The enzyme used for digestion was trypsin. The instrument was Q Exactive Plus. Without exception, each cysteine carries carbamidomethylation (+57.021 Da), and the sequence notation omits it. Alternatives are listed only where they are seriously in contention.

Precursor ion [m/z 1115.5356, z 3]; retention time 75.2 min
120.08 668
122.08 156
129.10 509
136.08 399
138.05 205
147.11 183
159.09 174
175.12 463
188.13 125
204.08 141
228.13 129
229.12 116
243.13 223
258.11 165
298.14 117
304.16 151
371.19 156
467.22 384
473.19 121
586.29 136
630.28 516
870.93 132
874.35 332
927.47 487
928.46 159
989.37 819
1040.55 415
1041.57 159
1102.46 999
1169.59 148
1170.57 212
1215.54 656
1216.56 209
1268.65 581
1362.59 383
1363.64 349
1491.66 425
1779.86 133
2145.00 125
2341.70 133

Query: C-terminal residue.
The residue is arginine (R).

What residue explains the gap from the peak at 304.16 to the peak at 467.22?
The observed gap, 163.06, agrees with the residue mass of tyrosine (Y), 163.06.

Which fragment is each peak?
y1 +R (175.12) | y2 +E (304.16) | y3 +Y (467.22) | y4 +Y (630.28) | y6 +ED (874.35) | y7 +D (989.37) | y8 +L (1102.46) | y9 +L (1215.54) | y10 +F (1362.59) | y11 +E (1491.66) | b8 (927.47) | b9 +I (1040.55) | b10 +E (1169.59) | b11 +V (1268.65) | b15^2+ (870.93) | internal NI (228.13) | internal EV (229.12) | internal IE (243.13) | internal QE (258.11) | internal QEL (371.19) | F immonium (120.08) | Y immonium (136.08) | W immonium (159.09)

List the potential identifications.
KAWNEANIIEVSQQELEFLLDEDYYER
Probability: 99%